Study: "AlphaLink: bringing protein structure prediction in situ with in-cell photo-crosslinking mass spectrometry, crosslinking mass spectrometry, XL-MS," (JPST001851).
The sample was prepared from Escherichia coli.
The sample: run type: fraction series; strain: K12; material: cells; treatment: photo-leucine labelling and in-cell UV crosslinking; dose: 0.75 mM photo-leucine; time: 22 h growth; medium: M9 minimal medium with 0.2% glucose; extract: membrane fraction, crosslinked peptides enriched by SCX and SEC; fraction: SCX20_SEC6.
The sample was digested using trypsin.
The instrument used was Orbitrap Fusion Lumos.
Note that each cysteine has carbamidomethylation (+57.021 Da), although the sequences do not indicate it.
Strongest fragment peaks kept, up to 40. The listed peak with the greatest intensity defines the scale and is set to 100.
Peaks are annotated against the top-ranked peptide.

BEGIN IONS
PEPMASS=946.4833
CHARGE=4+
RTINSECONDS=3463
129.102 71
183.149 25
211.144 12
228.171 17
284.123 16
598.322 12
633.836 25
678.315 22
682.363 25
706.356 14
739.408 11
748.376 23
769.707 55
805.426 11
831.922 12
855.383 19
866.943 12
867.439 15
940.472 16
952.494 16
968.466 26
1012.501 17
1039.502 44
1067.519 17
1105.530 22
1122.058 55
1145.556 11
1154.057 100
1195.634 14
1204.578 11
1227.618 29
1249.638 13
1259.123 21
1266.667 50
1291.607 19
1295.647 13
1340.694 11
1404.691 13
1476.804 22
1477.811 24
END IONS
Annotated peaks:
706.356: y6
805.426: y7 +V
952.494: y8 +F
1067.519: y9 +D
1204.578: y10 +H
1291.607: y11 +S
1404.691: y12 +L
866.943: y16^2
940.472: y17^2 +F
1012.501: y19^2 +GS
1105.530: y21^2 +GE
1154.057: y22^2 +P
769.707: y22^3
1259.123: y24^2 +PL
228.171: b2 +VK
1195.634: b10
598.322: b10^2
1266.667: b11 +A
633.836: b11^2
682.363: b12^2 +P
1476.804: b13 +L
1227.618: y11-64
1340.694: y12-64
1122.058: y22-64^2
211.144: b2-17
1249.638: b11-17
284.123: int. PGE
867.439: y16^2 13C
1477.811: b13 13C
Peptide call: VKPFIEHCALAPLPGEGSFAGSILSHDFVEAALM[+15.9949]R
Confidence in the match: fairly high, 90%
Monoisotopic mass: 3781.8960 Da
Precursor mass error: +2.1 ppm
Share of listed intensity explained: 71%
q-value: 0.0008
Protein's organism: Escherichia coli
Observed mass: 3781.904 Da